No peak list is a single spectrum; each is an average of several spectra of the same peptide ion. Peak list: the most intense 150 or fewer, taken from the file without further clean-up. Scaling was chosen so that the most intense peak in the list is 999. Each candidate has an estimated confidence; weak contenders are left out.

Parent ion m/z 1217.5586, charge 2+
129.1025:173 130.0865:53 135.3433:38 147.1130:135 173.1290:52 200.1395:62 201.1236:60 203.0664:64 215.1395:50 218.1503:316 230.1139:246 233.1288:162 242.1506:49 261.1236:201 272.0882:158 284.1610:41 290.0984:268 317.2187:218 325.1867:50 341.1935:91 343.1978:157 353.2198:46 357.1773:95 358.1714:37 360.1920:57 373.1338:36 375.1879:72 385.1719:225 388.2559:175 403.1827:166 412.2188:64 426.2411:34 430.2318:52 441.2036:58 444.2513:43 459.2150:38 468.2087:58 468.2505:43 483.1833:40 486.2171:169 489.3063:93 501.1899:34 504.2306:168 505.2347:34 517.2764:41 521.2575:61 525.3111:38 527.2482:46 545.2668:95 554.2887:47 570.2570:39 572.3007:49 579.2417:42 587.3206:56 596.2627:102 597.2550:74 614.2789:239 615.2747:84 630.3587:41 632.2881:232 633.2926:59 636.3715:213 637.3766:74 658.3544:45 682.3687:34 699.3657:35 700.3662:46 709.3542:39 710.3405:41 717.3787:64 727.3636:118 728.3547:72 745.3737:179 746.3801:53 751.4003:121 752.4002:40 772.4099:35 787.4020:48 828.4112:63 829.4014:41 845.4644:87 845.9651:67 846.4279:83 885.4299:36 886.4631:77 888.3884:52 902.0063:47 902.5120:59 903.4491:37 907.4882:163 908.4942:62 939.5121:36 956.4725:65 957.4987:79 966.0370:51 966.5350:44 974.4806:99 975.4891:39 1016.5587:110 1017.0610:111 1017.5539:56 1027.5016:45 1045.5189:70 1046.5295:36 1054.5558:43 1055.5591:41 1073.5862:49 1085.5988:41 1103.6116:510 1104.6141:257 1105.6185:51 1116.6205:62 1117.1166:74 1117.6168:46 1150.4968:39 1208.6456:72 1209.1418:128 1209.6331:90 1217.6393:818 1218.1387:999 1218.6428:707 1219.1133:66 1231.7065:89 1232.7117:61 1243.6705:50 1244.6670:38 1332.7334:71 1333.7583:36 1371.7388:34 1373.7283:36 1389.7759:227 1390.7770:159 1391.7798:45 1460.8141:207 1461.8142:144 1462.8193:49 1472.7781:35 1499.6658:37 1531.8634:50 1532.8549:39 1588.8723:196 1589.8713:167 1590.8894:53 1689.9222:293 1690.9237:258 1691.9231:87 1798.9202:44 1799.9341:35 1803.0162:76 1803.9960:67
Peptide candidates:
#1 PYVGAGINYTTFFDNGFNDHGK | fairly high, 90%
Formula: C112H152N28O34 | Share of listed intensity explained: 8% | Cleavages seen: 11 of 21 | Protein's organism: Escherichia coli | Residues whose order the peaks leave open: P1-Y2, G4-G6, T10-F12, F13-D14, N15-F17, N18-D19, H20-G21
Peak assignments: 147.1130 = y1; 341.1935 = y3; 570.2570 = y5; 888.3884 = y8; 1150.4968 = y10; 1499.6658 = y13; 261.1236 = b2; 360.1920 = b3; 545.2668 = b6; 658.3544 = b7; 772.4099 = b8; 129.1025 = y1-H2O; 130.0865 = y1-NH3; 233.1288 = a2; 517.2764 = a6; 630.3587 = a7

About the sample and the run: The sample was prepared from Escherichia coli. Fragmentation method: HCD.